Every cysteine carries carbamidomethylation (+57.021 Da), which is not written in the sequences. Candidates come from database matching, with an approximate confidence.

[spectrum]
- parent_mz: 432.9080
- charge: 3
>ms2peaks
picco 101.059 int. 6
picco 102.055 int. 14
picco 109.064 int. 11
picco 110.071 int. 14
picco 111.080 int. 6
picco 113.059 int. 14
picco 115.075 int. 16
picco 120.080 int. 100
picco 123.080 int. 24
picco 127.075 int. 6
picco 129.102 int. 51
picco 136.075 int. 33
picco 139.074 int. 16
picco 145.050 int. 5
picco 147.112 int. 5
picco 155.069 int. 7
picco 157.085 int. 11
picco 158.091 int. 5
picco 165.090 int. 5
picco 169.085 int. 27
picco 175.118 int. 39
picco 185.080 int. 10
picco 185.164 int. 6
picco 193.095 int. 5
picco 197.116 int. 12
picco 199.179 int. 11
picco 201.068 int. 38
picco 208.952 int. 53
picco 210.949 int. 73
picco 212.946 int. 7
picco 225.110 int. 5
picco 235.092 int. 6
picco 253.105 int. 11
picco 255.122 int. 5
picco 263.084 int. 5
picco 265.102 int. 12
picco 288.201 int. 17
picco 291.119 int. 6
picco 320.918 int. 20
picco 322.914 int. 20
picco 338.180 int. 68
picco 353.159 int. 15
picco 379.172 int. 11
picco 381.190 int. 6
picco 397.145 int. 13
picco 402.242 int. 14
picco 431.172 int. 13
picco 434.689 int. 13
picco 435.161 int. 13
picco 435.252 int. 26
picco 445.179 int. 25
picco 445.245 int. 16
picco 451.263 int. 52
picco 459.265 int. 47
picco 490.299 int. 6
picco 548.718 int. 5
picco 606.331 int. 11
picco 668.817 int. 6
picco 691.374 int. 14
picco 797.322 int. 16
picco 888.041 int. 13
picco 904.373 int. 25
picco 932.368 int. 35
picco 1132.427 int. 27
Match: KLTFSNFGNLR (confident, 99%)
Molecular formula: C59H93N17O16
Precursor mass error: +2.7 ppm
Explained intensity: 21%
From protein: Liprin-beta-1 (Ppfibp1, Q8C8U0)
Location: 863-873
Taxon: Mus musculus
Observed mass: 1295.702 Da
Fragment ions:
* 175.118 = y1
* 288.201 = y2
* 402.242 = y3
* 459.265 = y4
* 606.331 = y5
* 490.299 = b4
* 691.374 = b6
* 158.091 = y1-NH3
* 120.080 = immonium F

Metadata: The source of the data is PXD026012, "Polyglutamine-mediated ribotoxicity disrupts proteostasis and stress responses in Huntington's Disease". Species listed for the study: Homo sapiens and Mus musculus. Sample conditions: method: HCD, Orbitrap MS/MS peak list (MaxQuant). Protease: trypsin. Fragments with a clear isotope pattern were recalculated as singly charged ions.